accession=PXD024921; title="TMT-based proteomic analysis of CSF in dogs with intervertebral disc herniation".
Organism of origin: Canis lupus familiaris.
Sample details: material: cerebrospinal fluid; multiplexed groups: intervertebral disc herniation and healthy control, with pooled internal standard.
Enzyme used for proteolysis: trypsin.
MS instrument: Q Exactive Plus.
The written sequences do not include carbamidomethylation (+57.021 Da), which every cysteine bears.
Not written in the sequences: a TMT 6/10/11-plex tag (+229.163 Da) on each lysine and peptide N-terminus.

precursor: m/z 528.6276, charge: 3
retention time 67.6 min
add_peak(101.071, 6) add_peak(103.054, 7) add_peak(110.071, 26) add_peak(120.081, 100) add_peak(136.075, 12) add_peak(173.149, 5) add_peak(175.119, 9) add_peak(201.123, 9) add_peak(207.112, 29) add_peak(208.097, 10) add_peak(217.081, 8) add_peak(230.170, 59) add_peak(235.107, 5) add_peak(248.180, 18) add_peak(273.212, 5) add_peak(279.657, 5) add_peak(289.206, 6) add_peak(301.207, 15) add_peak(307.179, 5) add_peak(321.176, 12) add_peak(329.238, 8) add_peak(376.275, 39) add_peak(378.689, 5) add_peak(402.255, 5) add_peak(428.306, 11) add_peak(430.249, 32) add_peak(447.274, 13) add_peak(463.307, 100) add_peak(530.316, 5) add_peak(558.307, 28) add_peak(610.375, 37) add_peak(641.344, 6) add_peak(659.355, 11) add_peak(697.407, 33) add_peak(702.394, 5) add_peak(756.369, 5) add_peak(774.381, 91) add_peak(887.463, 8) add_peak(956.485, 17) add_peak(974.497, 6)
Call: AEQTDLSFSK [99%]
Modifications: only the fixed ones
Elemental formula: C64[13C]8H116N14[15N]2O23
Monoisotopic mass: 1582.8608 Da
Precursor error: +0.1 ppm
Share of listed intensity explained: 81%
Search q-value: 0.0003
From protein: Beta-2-microglobulin (B2M, A0A8C0TD81)
Species: Canis lupus
Precursor neutral mass: 1582.861 Da
Annotated peaks:
add_peak(101.071, 6) [imm. Q] add_peak(103.054, 7) [n/a] add_peak(110.071, 26) [n/a] add_peak(120.081, 100) [imm. F] add_peak(136.075, 12) [n/a] add_peak(173.149, 5) [n/a] add_peak(175.119, 9) [n/a] add_peak(201.123, 9) [internal LS] add_peak(207.112, 29) [internal SF-CO] add_peak(208.097, 10) [n/a] add_peak(217.081, 8) [internal TD] add_peak(230.170, 59) [whole tag] add_peak(235.107, 5) [internal SF] add_peak(248.180, 18) [n/a] add_peak(273.212, 5) [a1] add_peak(279.657, 5) [n/a] add_peak(289.206, 6) [n/a] add_peak(301.207, 15) [b1] add_peak(307.179, 5) [n/a] add_peak(321.176, 12) [n/a] add_peak(329.238, 8) [n/a] add_peak(376.275, 39) [y1] add_peak(378.689, 5) [n/a] add_peak(402.255, 5) [a2] add_peak(428.306, 11) [n/a] add_peak(430.249, 32) [b2] add_peak(447.274, 13) [n/a] add_peak(463.307, 100) [y2] add_peak(530.316, 5) [a3] add_peak(558.307, 28) [b3] add_peak(610.375, 37) [y3] add_peak(641.344, 6) [b4-H2O] add_peak(659.355, 11) [b4] add_peak(697.407, 33) [y4] add_peak(702.394, 5) [n/a] add_peak(756.369, 5) [b5-H2O] add_peak(774.381, 91) [b5] add_peak(887.463, 8) [b6] add_peak(956.485, 17) [b7-H2O] add_peak(974.497, 6) [b7]